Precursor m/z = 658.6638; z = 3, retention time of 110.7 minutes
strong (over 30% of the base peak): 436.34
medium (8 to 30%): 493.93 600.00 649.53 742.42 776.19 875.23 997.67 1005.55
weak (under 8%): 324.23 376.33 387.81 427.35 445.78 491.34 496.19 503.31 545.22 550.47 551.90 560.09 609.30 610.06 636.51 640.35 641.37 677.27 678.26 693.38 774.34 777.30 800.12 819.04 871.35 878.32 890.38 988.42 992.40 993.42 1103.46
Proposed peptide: [+42.0106]-AGS[+79.9663]PELVVLDPPWDK[+229.1629]
Estimated probability: 0.99
Close rivals: none in contention
Mods: acetylation on the N-terminus, phosphorylation on S3 and a TMT 6/10/11-plex tag on K15 | Formula: C85[13C]4H138N18[15N]O29P | Calculated mass: 1972.9750 Da | Explained intensity: 75% | Cleavages seen: 8 of 14 | Source protein: Kinetochore-associated protein NSL1 homolog (NSL1, Q96IY1) | Protein positions: 2-16 | Species: Homo sapiens | Neutral mass: 1972.970 Da | Order not shown by the fragments: A1-S3, P4-V7, P12-W13
Interpreted peaks: 376.33 y(1) | 491.34 y(2) | 774.34 y(4) | 387.81 y(4)++ | 871.35 y(5) | 436.34 y(5)++ | 493.93 y(6)++ | 600.00 y(8)++ | 819.04 y(12)++ | 776.19 b(7) | 875.23 b(8) | 988.42 b(9) | 1103.46 b(10) | 742.42 b(13)++ | 890.38 b(9)-H3PO4 | 445.78 b(9)-H3PO4++ | 1005.55 b(10)-H3PO4 | 551.90 b(11)-H3PO4++ | 693.38 b(13)-H3PO4++ | 649.53 y(9)++ or b(12)++

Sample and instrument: The specimen is from Homo sapiens. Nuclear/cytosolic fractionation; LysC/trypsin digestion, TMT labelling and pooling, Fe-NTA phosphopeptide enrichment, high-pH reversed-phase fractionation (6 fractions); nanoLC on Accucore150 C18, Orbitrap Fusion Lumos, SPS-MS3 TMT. The sample: strain: HEK293T; material: cells; extract: phosphopeptide enrichment (Fe-NTA); fraction: 4. Peptides were generated by digestion with trypsin. MS/MS on Orbitrap Fusion Lumos, fragmentation by CID. Fragments were measured at unit resolution, so match them within 0.5 m/z.